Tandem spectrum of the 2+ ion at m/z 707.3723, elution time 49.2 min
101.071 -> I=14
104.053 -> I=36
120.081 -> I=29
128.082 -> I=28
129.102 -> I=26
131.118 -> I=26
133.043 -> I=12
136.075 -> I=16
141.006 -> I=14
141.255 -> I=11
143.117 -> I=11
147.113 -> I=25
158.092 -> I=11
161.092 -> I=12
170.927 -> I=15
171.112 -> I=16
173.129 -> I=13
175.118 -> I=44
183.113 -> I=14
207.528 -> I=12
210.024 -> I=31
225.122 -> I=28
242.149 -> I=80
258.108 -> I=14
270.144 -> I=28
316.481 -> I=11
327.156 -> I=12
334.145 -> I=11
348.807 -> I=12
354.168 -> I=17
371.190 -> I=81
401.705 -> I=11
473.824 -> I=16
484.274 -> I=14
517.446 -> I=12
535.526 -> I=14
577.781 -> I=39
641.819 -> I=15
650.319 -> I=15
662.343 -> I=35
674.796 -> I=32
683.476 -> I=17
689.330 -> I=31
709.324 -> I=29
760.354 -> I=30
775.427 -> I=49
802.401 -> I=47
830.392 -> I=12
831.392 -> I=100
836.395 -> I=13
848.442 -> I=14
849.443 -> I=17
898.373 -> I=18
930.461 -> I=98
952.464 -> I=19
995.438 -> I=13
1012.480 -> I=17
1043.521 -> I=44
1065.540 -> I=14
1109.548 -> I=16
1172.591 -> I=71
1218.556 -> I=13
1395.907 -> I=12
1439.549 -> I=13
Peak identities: 101.071 (imm. Q), 158.092 (y1-NH3), 175.118 (y1), 225.122 (b2-NH3), 242.149 (b2), 354.168 (b3-NH3), 371.190 (b3), 484.274 (b4), 641.819 (y11-H2O++), 760.354 (y6), 831.392 (y7), 930.461 (y8), 1172.591 (y10)
Ranked matches:
* LQEIVAEEAQQR: 0.99
Molecular formula: C59H100N18O22 | Mass error: +2.9 ppm | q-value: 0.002 | Protein: Uncharacterized protein (AXG93_903s1120, A0A176W0U5) | Location: 111-122 | Taxon: Marchantia polymorpha | Measured neutral mass: 1412.730 Da | Order not fixed by the main ion series: L1-Q2, E7-Q11

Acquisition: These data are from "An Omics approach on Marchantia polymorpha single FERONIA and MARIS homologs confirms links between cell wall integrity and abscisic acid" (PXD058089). This one is from Marchantia polymorpha. Experimental condition: run type: fraction series; material: thallus with rhizoids; pooled conditions: Tak-1, Tak-2, Mpfer-1, Mpmri-1; extract: strong cation exchange fractionation; fraction: SCX fraction 6. Cleaved with trypsin. MS instrument: Q Exactive Plus | fragmentation: HCD.